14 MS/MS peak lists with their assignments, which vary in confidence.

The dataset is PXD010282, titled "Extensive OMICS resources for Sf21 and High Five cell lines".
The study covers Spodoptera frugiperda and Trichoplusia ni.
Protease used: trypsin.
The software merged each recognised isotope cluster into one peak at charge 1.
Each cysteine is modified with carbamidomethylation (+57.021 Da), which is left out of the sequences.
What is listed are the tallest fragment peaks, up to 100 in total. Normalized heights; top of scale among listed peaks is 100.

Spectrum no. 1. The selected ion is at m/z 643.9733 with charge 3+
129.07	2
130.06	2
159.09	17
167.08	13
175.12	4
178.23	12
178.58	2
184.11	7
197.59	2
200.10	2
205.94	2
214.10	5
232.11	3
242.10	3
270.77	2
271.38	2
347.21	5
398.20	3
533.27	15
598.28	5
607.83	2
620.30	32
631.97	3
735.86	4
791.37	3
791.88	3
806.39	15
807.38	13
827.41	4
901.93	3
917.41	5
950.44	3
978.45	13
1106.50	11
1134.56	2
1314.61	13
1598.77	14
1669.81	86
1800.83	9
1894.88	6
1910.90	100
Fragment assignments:
175.12 → y1
347.21 → y3
533.27 → y5
620.30 → y6
806.39 → y7
1314.61 → y12
735.86 → y13²⁺
1598.77 → y14
1669.81 → y15
1800.83 → y16
917.41 → y8-NH3
791.37 → y14-NH3²⁺
242.10 → b2-H2O
598.28 → b5-NH3
978.45 → b9-NH3
1106.50 → b10-NH3
232.11 → a2
159.09 → imm W
Peptide matches: {"QMAQRPPGEQWSGEATR isolated at M+1": "very high, 99%"}
Molecular formula: C80H125N27O27S
Backbone bonds with an ion: 10 of 16
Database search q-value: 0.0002
Order not fixed by the main ion series: P6-Q10, G13-E14, A15-T16

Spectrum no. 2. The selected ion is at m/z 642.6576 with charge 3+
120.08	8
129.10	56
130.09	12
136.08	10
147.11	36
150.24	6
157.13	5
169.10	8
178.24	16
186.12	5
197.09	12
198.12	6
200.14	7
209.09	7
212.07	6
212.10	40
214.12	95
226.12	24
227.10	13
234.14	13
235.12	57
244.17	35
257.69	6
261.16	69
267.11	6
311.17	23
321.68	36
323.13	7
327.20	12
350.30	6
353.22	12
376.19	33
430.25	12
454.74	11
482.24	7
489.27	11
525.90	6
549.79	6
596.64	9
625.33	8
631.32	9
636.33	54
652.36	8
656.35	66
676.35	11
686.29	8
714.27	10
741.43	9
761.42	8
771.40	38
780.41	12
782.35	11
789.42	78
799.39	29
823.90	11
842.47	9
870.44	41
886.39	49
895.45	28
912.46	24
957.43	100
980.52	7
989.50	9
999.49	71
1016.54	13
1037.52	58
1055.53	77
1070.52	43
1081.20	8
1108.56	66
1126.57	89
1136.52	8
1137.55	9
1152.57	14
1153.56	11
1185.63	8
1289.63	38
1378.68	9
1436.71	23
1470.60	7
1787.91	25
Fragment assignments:
147.11 → y1
261.16 → y2
376.19 → y3
489.27 → y4
636.33 → y5
799.39 → y6
870.44 → y7
999.49 → y8
1136.52 → y9
1378.68 → y11
1787.91 → y15
596.64 → y15³⁺
235.12 → b2
676.35 → b6
789.42 → b7
1055.53 → b9
1126.57 → b10
1289.63 → b11
1436.71 → b12
129.10 → y1-H2O
130.09 → y1-NH3
771.40 → b7-H2O
454.74 → b8-H2O²⁺
1037.52 → b9-H2O
1108.56 → b10-H2O
823.90 → b14-H2O²⁺
186.12 → int. NV-CO
212.10 → int. PN
214.12 → int. NV
267.11 → int. HE
311.17 → int. PNV
120.08 → imm F
136.08 → imm Y
Peptide matches: {"HPNVVELHEAYFIDNK isolated at M+1": "very high, 99%"}
Molecular formula: C88H129N23O26
Backbone bonds with an ion: 13 of 15
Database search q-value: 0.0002
Order not fixed by the main ion series: N3-V5

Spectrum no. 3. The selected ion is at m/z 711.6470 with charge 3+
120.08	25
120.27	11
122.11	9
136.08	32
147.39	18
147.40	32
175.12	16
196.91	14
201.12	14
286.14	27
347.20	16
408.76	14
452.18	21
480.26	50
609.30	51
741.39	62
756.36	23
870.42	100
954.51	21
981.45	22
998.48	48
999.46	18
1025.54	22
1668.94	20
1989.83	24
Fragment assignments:
175.12 → y1
480.26 → y4
609.30 → y5
756.36 → y6
870.42 → y7
998.48 → y8
981.45 → y8-NH3
120.08 → imm F
136.08 → imm Y
Peptide matches: {"YSEYYDEAIQNFEFASR isolated at M+1": "high, 90%"}
Molecular formula: C97H130N22O33
Backbone bonds with an ion: 6 of 16
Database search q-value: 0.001
Order not fixed by the main ion series: Y1-I9, F14-S16

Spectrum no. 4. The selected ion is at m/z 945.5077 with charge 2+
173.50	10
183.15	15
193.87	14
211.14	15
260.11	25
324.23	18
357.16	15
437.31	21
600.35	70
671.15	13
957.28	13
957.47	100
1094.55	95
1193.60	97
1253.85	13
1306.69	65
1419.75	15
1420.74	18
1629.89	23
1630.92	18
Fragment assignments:
600.35 → y5
957.47 → y10
1094.55 → y11
1193.60 → y12
1306.69 → y13
1419.75 → y14
1629.89 → y16
260.11 → b2
357.16 → b3
183.15 → int. PI-CO
211.14 → int. PI
324.23 → int. PII
Peptide matches: {"MQPIIIVHGGAGDIPQSR isolated at M+1": "high, 90%"}
Molecular formula: C82H137N25O24S
Backbone bonds with an ion: 8 of 17
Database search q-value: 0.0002
Order not fixed by the main ion series: M1-Q2, G9-D13, I14-R18

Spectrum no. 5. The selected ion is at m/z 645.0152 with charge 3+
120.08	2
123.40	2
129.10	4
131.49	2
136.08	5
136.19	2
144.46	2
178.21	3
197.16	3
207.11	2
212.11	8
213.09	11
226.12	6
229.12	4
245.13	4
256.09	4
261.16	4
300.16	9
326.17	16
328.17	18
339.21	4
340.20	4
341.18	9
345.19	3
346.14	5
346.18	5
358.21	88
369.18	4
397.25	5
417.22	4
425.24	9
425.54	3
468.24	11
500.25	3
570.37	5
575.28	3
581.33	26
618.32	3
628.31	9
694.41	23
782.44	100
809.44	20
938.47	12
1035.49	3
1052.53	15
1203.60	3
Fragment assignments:
261.16 → y2
358.21 → y3
570.37 → y5
782.44 → y7
226.12 → b2
339.21 → b3
468.24 → b4
581.33 → b5
694.41 → b6
809.44 → b7
938.47 → b8
1052.53 → b9
129.10 → y1-H2O
341.18 → y3-NH3
1035.49 → b9-NH3
212.11 → int. PN
213.09 → int. PD
229.12 → int. ID
326.17 → int. PDL
425.24 → int. VPDL
Peptide matches: {"PQLELIDENVPDLVPNK": "very high, 99%"}
Molecular formula: C86H141N21O29
Backbone bonds with an ion: 12 of 16
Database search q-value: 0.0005
Order not fixed by the main ion series: P1-Q2, P11-D12, L13-V14, N16-K17

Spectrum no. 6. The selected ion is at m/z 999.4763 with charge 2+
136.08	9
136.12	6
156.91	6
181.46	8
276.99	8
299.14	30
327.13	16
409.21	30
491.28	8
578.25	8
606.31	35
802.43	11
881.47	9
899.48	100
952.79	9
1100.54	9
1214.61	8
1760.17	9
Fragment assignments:
491.28 → y5
606.31 → y6
802.43 → y8
899.48 → y9
1214.61 → y12
327.13 → b2
881.47 → y9-H2O
299.14 → a2
409.21 → int. PPVN(deam)
136.08 → imm Y
Peptide matches: {"YYLDSAANSNPPVN(deam)GSSIK": "high, 85%"}
Molecular formula: C87H132N22O32
Backbone bonds with an ion: 6 of 18
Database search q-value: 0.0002
Order not fixed by the main ion series: L3-A7, N8-N10, P12-V13, G15-K19

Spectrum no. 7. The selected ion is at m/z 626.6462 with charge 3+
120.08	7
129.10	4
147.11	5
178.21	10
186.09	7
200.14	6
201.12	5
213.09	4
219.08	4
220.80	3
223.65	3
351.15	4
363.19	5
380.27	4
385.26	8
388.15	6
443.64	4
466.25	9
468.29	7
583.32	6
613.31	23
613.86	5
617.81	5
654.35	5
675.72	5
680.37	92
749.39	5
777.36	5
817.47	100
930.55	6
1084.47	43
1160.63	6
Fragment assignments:
147.11 → y1
468.29 → y4
583.32 → y5
680.37 → y6
466.25 → b4
613.31 → b5
1084.47 → b10
129.10 → y1-H2O
200.14 → y2-H2O
201.12 → y2-NH3
213.09 → int. PD
120.08 → imm F
Peptide matches: {"NTLHFPDSGDIPDHLAK isolated at M+1": "high, 90%"}
Molecular formula: C83H125N23O27
Backbone bonds with an ion: 7 of 16
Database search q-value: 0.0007
Order not fixed by the main ion series: N1-H4, P6-D10, H14-A16

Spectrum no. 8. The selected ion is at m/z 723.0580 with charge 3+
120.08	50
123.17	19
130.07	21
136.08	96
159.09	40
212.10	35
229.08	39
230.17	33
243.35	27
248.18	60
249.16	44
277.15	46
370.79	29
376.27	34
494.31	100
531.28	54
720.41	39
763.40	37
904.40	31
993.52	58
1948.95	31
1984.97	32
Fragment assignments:
494.31 → y4
763.40 → y7
993.52 → y9
277.15 → b2
249.16 → a2
212.10 → int. NP
120.08 → imm F
136.08 → imm Y
Peptide matches: {"YLNPNLVLFVTEGPDPLHK isolated at M+1": "low, 60%"}

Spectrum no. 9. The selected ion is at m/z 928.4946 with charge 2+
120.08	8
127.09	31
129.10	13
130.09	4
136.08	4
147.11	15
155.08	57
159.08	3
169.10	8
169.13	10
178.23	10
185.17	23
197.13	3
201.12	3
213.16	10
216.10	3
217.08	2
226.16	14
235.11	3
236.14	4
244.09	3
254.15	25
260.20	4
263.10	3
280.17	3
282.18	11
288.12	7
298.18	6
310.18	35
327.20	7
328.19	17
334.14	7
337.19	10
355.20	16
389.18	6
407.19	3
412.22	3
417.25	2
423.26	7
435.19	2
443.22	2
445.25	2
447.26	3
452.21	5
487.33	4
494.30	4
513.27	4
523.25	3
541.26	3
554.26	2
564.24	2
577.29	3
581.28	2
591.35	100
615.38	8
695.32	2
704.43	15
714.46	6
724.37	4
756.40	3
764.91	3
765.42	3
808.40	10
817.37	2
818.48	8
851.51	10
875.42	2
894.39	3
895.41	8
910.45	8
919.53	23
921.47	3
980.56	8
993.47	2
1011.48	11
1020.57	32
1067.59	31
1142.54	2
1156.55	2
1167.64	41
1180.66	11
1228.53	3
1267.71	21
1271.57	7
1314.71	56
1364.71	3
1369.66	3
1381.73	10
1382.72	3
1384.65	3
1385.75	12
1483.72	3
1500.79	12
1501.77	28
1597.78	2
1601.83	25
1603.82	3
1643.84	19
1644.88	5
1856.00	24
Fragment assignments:
147.11 → y1
310.18 → y2
423.26 → y3
494.30 → y4
591.35 → y5
704.43 → y6
818.48 → y7
919.53 → y8
1020.57 → y9
1167.64 → y10
1314.71 → y11
1385.75 → y12
1500.79 → y13
1601.83 → y14
155.08 → b2
254.15 → b3
355.20 → b4
541.26 → b6
129.10 → y1-H2O
130.09 → y1-NH3
236.14 → b3-H2O
337.19 → b4-H2O
452.21 → b5-H2O
523.25 → b6-H2O
127.09 → a2
226.16 → a3
327.20 → a4
513.27 → a6
169.10 → int. PA
169.13 → int. PV-CO
197.13 → int. PV
201.12 → int. VT
216.10 → int. TN
217.08 → int. TN(deam)
280.17 → int. PVT-H2O
282.18 → int. LPA
288.12 → int. TN(deam)A
298.18 → int. PVT
334.14 → int. N(deam)AF
435.19 → int. TN(deam)AF
445.25 → int. PAIY
120.08 → imm F
136.08 → imm Y
Peptide matches: {"GPVTN(deam)AFFTTNLPAIYK isolated at M+1": "high, 90%"}
Molecular formula: C88H131N19O25
Backbone bonds with an ion: 15 of 16
Order not fixed by the main ion series: G1-P2

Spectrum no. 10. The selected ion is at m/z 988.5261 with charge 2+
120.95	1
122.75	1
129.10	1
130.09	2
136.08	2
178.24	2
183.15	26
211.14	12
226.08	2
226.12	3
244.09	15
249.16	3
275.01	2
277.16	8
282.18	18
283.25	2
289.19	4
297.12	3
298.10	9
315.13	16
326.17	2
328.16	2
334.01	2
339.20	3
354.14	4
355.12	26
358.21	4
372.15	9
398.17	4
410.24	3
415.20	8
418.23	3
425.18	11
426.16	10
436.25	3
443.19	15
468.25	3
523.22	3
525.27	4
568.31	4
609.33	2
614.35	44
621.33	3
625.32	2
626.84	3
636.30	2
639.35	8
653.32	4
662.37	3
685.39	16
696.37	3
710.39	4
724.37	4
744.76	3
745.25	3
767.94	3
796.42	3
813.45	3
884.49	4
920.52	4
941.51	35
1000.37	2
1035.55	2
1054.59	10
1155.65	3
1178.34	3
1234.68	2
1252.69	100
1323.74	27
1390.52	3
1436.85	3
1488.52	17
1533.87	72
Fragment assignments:
289.19 → y3
418.23 → y4
614.35 → y6
685.39 → y7
813.45 → y8
884.49 → y9
941.51 → y10
1054.59 → y11
1155.65 → y12
1252.69 → y13
626.84 → y13²⁺
1323.74 → y14
662.37 → y14²⁺
1533.87 → y16
244.09 → b2
315.13 → b3
372.15 → b4
443.19 → b5
653.32 → b7
724.37 → b8
1035.55 → b11
129.10 → y1-H2O
130.09 → y1-NH3
796.42 → y8-NH3
1234.68 → y13-H2O
710.39 → y15-NH3²⁺
226.08 → b2-H2O
297.12 → b3-H2O
298.10 → b3-NH3
354.14 → b4-H2O
355.12 → b4-NH3
425.18 → b5-H2O
426.16 → b5-NH3
523.22 → b6-NH3
636.30 → b7-NH3
415.20 → a5
696.37 → a8
183.15 → int. PI-CO
211.14 → int. PI
226.12 → int. GAP
282.18 → int. API
326.17 → int. PVE
328.16 → int. GAQA
339.20 → int. GAPI
468.25 → int. PVEAA
568.31 → int. PTIGAQ
Peptide matches: {"QDAGAPIAPTIGAQAPVEAAK": "very high, 99%"}
Molecular formula: C86H142N24O29
Backbone bonds with an ion: 15 of 20
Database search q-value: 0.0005
Termini: one end was not made by the enzyme
Order not fixed by the main ion series: Q1-D2, P6-I7, P16-V17, A19-K21

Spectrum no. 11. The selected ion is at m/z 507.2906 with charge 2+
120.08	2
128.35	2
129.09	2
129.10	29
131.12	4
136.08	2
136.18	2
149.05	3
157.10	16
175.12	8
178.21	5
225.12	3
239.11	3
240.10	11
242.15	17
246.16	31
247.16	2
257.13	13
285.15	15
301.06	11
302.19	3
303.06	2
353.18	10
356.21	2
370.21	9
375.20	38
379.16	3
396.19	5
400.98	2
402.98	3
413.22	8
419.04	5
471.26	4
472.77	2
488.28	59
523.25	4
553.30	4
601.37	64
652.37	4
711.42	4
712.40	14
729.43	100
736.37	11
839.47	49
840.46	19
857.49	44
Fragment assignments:
175.12 → y1
246.16 → y2
375.20 → y3
488.28 → y4
601.37 → y5
729.43 → y6
857.49 → y7
157.10 → b1
285.15 → b2
413.22 → b3
471.26 → y4-NH3
711.42 → y6-H2O
712.40 → y6-NH3
356.21 → y6-H2O²⁺
840.46 → y7-NH3
396.19 → b3-NH3
129.10 → a1
242.15 → int. QL
257.13 → int. QQ
370.21 → int. QQL
Peptide matches: {"(carb)-IQQLIEAR": "high, 90%"}
Molecular formula: C43H76N14O14
Backbone bonds with an ion: 7 of 7
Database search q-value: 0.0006
Order not fixed by the main ion series: none

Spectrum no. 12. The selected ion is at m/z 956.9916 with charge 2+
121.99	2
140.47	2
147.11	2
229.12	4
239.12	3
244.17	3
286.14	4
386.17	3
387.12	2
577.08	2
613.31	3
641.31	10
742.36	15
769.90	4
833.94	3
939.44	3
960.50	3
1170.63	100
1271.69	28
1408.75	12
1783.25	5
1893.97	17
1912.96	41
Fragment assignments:
960.50 → y9
1170.63 → y11
1271.69 → y12
1408.75 → y13
229.12 → b2
286.14 → b3
641.31 → b6
742.36 → b7
769.90 → y14-NH3²⁺
833.94 → y16-NH3²⁺
613.31 → a6
239.12 → int. HT
Peptide matches: {"VEGAFHTPLMAQAEAALR isolated at M+1": "high, 90%"}
Molecular formula: C84H134N24O25S
Backbone bonds with an ion: 6 of 17
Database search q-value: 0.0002
Order not fixed by the main ion series: V1-E2, A4-F5, P8-L9, M10-R18

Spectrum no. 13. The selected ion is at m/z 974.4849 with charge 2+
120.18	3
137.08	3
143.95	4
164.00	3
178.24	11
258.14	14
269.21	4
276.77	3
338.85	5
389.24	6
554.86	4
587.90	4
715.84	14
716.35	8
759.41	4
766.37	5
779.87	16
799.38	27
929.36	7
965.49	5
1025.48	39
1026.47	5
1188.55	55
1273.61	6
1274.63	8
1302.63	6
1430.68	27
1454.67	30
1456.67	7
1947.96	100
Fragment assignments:
389.24 → y3
799.38 → b6
1025.48 → b8
1188.55 → b9
1430.68 → b11
715.84 → b11²⁺
779.87 → b12²⁺
258.14 → y2-H2O
Peptide matches: {"HRYEVNPEYIEQLEK isolated at M+1": "high, 85%"}
Molecular formula: C87H131N23O28
Backbone bonds with an ion: 5 of 14
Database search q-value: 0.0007
Order not fixed by the main ion series: H1-N6, P7-E8, I10-E11, L13-K15

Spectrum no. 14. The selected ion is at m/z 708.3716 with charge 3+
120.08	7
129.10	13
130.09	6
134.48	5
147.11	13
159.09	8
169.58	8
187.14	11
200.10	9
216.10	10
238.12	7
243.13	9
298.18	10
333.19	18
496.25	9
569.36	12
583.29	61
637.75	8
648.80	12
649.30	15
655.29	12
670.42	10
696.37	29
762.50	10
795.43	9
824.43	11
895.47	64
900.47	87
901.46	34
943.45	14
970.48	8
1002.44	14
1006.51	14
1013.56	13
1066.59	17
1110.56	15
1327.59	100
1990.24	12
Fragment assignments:
147.11 → y1
333.19 → y2
496.25 → y3
583.29 → y4
696.37 → y5
824.43 → y6
895.47 → y7
1110.56 → y9
569.36 → b5
670.42 → b6
900.47 → b8
1013.56 → b9
129.10 → y1-H2O
130.09 → y1-NH3
1006.51 → y8-NH3
200.10 → int. QA
216.10 → int. SQ
159.09 → imm W
Peptide matches: {"KIVDLTN(deam)DISQAQISYWK": "high, 90%"}
Molecular formula: C96H151N23O31
Backbone bonds with an ion: 11 of 17
Order not fixed by the main ion series: K1-L5, N7-D8, S10-Q11